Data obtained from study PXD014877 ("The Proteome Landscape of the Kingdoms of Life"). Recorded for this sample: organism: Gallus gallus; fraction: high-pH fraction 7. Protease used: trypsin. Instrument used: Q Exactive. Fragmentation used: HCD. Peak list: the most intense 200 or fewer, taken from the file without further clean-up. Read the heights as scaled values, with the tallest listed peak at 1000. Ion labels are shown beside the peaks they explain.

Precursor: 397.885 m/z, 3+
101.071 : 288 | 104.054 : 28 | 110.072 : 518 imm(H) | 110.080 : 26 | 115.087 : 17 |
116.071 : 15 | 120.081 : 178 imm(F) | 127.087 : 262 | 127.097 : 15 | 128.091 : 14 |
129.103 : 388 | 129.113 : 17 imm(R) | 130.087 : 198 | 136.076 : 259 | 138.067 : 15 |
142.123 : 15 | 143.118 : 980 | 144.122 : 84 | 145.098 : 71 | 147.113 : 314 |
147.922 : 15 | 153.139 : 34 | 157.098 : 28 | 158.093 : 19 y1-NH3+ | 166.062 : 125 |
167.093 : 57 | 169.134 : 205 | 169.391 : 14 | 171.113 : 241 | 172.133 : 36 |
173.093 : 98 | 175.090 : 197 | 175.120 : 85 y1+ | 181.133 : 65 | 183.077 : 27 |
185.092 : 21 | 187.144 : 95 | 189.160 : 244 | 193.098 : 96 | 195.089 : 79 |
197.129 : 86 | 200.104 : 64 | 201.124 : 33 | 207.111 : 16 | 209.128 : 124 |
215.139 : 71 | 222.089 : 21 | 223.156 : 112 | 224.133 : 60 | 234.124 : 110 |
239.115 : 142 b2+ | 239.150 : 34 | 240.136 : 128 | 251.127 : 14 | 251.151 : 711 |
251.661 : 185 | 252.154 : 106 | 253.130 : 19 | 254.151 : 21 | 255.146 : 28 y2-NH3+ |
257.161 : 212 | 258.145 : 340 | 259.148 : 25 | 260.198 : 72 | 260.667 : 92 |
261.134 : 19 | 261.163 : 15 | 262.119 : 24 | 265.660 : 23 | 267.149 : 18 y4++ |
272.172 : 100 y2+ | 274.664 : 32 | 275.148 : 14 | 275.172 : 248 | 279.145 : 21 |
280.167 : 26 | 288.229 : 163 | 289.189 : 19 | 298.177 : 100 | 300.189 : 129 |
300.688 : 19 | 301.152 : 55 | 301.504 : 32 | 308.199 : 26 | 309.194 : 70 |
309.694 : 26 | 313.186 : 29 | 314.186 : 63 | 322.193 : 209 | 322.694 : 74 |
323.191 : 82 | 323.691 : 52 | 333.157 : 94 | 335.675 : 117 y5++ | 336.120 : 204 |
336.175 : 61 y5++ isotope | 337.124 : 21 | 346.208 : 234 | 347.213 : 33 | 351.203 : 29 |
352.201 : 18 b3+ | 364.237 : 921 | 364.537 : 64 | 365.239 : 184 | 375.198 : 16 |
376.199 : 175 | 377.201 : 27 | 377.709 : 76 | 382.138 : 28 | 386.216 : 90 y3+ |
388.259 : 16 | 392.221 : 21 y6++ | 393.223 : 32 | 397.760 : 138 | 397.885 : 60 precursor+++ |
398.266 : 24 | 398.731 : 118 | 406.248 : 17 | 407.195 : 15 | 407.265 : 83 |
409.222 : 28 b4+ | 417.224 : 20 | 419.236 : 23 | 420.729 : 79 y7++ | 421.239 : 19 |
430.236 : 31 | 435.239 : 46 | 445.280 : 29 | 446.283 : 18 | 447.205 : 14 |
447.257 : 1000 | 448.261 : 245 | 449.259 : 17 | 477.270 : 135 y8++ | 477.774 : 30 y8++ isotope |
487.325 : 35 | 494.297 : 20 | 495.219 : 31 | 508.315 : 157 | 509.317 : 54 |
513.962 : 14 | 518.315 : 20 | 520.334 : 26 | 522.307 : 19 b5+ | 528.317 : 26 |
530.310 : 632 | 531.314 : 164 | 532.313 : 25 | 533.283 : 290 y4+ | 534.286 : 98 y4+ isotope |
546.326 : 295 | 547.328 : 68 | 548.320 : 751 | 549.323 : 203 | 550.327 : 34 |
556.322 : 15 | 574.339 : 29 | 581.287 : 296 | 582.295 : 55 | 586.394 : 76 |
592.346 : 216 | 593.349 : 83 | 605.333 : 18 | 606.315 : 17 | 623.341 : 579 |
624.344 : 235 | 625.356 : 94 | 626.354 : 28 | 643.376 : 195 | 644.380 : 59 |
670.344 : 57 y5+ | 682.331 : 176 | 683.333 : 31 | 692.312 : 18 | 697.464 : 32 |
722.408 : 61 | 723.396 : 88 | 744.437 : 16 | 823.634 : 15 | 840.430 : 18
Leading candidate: THLGLHFNPR [90%]
Mods: none
Elemental formula: C54H82N18O13
Intensity explained: 11%